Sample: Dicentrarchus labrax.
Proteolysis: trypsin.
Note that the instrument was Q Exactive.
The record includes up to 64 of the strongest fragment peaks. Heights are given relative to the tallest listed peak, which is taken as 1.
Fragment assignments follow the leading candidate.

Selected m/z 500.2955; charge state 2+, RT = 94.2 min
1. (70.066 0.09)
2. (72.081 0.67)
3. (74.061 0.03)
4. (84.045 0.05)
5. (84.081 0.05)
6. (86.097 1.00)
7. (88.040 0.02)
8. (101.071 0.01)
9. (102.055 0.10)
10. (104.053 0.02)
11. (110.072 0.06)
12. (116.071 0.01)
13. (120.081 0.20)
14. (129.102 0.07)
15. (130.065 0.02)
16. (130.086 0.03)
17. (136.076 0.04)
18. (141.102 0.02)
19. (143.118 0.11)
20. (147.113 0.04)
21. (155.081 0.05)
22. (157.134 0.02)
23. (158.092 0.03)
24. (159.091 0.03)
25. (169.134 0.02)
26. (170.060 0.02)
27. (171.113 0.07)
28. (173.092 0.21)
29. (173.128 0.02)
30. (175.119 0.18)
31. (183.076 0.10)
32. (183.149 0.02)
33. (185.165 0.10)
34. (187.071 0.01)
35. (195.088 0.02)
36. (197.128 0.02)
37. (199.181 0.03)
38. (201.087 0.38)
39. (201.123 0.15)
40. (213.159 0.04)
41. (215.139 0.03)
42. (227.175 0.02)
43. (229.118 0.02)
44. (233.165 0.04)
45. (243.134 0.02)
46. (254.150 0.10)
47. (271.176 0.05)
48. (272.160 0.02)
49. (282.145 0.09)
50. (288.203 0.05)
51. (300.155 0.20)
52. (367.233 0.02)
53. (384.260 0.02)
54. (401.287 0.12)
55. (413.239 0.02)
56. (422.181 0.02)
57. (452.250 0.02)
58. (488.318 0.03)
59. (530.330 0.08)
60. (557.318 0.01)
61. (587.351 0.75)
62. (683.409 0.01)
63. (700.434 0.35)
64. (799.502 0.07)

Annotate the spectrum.
- imm. V, 72.08
- imm. E-H2O, 84.05
- imm. L/I, 86.10
- a1, 102.06
- int. AV-CO, 143.12
- y1-NH3, 158.09
- int. AV, 171.11
- a2, 173.09
- y1, 175.12
- b2-H2O, 183.08
- int. VL-CO, 185.17
- int. GE, 187.07
- int. LL-CO, 199.18
- b2, 201.09
- int. VL, 213.16
- int. EL-CO, 215.14
- int. LL, 227.18
- int. EL, 243.13
- y2-NH3, 271.18
- a3, 272.16
- b3-H2O, 282.15
- y2, 288.20
- b3, 300.16
- y3-NH3, 384.26
- y3, 401.29
- b4, 413.24
- b5-H2O, 452.25
- y4, 530.33
- y5, 587.35
- y6-NH3, 683.41
- y6, 700.43
- y7, 799.50

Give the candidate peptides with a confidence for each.
EAVLGELLR (99%)

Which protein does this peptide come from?
V-type proton ATPase subunit G (atp6v1g1, A0A8P4KR65), residues 93 to 101.